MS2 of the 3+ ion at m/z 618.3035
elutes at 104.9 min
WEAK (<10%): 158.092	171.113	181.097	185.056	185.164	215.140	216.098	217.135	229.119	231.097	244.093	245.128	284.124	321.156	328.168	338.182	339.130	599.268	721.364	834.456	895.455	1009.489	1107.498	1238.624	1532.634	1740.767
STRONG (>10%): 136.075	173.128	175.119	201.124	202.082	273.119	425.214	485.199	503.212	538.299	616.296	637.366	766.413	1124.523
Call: SNATEILDNEEVLSYR
Probability correct: 99%
Mods: none | Elemental formula: C78H125N21O31 | Calculated mass: 1851.8850 Da | Mass error: +2.0 ppm | Matched intensity: 85% | Bond coverage: 13 of 15 | Observed mass: 1851.889 Da | Residues whose order the peaks leave open: S1-N2, T4-E5
Assigned peaks: 538.299 [y4], 637.366 [y5], 425.214 [y3], 766.413 [y6], 202.082 [b2], 485.199 [b5-18], 175.119 [y1], 136.075 [imm. Y], 503.212 [b5], 273.119 [b3], 616.296 [b6], 173.128 [int. LS-28], 201.124 [int. LS], 1124.523 [y9], 244.093 [int. NE], 1009.489 [y8], 185.056 [b2-17], 1107.498 [y9-17], 895.455 [y7], 231.097 [int. TE], 338.182 [y2], 321.156 [y2-17], 599.268 [b6-17], 216.098 [int. NE-28], 229.119 [int. LD], 158.092 [y1-17]

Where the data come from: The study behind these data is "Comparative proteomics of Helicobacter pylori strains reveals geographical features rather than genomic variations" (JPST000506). Recorded for this sample: organism: Helicobacter pylori. Peptides were generated by digestion with trypsin.